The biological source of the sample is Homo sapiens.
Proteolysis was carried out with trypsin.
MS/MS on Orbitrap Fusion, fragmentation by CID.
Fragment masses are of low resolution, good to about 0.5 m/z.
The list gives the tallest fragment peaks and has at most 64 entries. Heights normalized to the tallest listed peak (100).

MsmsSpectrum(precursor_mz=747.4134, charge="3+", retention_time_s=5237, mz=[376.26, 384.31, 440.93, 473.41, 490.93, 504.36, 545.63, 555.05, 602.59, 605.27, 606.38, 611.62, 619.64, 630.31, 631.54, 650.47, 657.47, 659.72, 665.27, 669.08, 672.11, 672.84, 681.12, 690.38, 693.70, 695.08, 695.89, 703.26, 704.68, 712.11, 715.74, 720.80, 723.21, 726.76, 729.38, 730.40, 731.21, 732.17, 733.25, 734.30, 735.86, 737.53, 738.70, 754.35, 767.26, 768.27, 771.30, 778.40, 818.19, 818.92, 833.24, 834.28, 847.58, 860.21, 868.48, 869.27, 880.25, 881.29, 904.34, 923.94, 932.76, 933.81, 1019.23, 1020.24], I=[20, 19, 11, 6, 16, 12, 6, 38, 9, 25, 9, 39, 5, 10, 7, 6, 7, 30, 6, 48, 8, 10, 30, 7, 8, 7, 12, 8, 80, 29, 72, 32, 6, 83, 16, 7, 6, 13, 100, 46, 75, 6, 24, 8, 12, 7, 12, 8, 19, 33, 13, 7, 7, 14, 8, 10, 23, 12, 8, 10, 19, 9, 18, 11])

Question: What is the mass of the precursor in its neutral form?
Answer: 2239.218 Da, found by subtracting 1.00728 from the m/z and multiplying the difference by 3.

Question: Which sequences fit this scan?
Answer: (+229.16)-VAHGALSDGAIDAVETQK(+229.16) (99%)

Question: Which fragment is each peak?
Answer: 376.26 is y1, 504.36 is y2, 605.27 is y3, 833.24 is y5, 904.34 is y6, 732.17 is y12++, 665.27 is b5, 778.40 is b6, 490.93 is b8++, 555.05 is b10++, 611.62 is b11++, 669.08 is b12++, 704.68 is b13++, 754.35 is b14++, 818.92 is b15++, 869.27 is b16++, 932.76 is b17++, 923.94 is b17-H2O++, 602.59 is y9++ or b11-H2O++, 606.38 is y3 isotope, 834.28 is y5 isotope

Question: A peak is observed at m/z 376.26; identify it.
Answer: m/z 376.26 = y1; the last residue (K), charge 1+.

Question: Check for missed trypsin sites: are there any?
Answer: Zero missed sites.

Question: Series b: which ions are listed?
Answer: b5, b6, b8, b10, b11, b12, b13, b14, b15, b16 and b17.